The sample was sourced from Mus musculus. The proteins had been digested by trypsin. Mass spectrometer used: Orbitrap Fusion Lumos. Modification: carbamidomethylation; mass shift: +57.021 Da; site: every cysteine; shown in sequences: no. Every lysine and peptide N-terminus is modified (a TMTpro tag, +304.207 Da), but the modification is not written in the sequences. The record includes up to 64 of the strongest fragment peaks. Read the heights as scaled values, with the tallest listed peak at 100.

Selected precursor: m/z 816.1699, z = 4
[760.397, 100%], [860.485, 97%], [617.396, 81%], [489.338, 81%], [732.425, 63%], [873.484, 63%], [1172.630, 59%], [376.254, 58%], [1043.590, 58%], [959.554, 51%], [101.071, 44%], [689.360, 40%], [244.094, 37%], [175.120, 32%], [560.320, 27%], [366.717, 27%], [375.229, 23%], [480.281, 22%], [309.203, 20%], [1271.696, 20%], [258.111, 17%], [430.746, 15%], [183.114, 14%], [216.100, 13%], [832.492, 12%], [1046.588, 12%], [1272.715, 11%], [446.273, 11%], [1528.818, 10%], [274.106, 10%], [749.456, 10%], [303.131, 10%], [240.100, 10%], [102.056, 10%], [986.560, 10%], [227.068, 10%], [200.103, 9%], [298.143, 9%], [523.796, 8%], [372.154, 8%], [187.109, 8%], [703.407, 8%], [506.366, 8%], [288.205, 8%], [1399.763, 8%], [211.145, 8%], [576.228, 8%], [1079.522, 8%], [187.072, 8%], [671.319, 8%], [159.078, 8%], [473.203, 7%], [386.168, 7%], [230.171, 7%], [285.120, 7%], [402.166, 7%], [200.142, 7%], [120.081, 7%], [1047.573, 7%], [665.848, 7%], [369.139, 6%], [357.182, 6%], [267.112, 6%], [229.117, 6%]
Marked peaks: 175.120 -> y1, 288.205 -> y2, 446.273 -> y4, 560.320 -> y5, 689.360 -> y6, 760.397 -> y7, 873.484 -> y8, 986.560 -> y9, 1043.590 -> y10, 1172.630 -> y11, 1271.696 -> y12, 1399.763 -> y13, 1528.818 -> y14, 376.254 -> b1, 489.338 -> b2, 617.396 -> b3, 732.425 -> b4, 860.485 -> b5, 959.554 -> b6, 1046.588 -> b7, 832.492 -> a5, 159.078 -> internal SA, 187.072 -> internal AD, 187.109 -> internal VS, 200.103 -> internal AQ, 216.100 -> internal SQ, 240.100 -> internal QE-H2O, 244.094 -> internal QD, 258.111 -> internal QE, 274.106 -> internal SAD, 285.120 -> internal SSQ-H2O, 303.131 -> internal SSQ, 357.182 -> internal LQD, 372.154 -> internal QDQ, 386.168 -> internal QEQ, 402.166 -> internal QSAD, 101.071 -> imm Q, 102.056 -> imm E
Assignment: ALQDQVSSQSADAQEQVEGLLAENSALR (confidence 0.99)
Mods: only the fixed ones
Molecular formula: C129[13C]7H226N38[15N]2O52
Calculated monoisotopic mass: 3260.6445 Da
Error: +1.8 ppm
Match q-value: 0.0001